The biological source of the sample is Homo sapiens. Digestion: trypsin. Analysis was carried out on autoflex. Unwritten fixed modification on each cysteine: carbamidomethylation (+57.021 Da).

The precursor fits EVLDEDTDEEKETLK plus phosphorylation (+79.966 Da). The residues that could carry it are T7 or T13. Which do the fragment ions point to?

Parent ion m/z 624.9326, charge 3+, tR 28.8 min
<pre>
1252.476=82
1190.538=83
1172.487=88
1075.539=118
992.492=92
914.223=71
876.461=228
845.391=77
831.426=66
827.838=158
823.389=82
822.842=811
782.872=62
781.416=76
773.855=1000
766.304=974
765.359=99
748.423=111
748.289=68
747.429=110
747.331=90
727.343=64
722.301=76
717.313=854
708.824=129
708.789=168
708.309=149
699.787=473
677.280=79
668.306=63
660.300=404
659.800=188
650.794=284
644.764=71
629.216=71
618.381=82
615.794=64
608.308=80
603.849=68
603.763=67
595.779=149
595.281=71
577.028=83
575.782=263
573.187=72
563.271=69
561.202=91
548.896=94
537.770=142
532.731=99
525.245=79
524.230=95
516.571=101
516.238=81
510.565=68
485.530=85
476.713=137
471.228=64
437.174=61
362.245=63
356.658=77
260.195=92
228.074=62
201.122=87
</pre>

When tested against y5 at 618.381, y6 at 747.429 and y7 at 876.461, the placement at T7 holds and the placement at T13 does not. Site assignment: T7 (EVLDEDT[Phospho]DEEKETLK).

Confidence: firm
Identified fragments: {"201.12": "a2", "260.20": "y2", "537.77": "y9-H3PO4(2+)", "548.90": "y13(3+)", "595.28": "y10-H3PO4(2+)", "618.38": "y5", "659.80": "y11-H3PO4(2+)", "699.79": "y11-H2O(2+)", "708.79": "y11(2+)", "717.31": "y12-H3PO4(2+)", "747.43": "y6", "766.30": "y12(2+)", "773.86": "y13-H3PO4(2+)", "822.84": "y13(2+)", "823.39": "y14-H3PO4(2+)", "876.46": "y7", "1172.49": "y9"}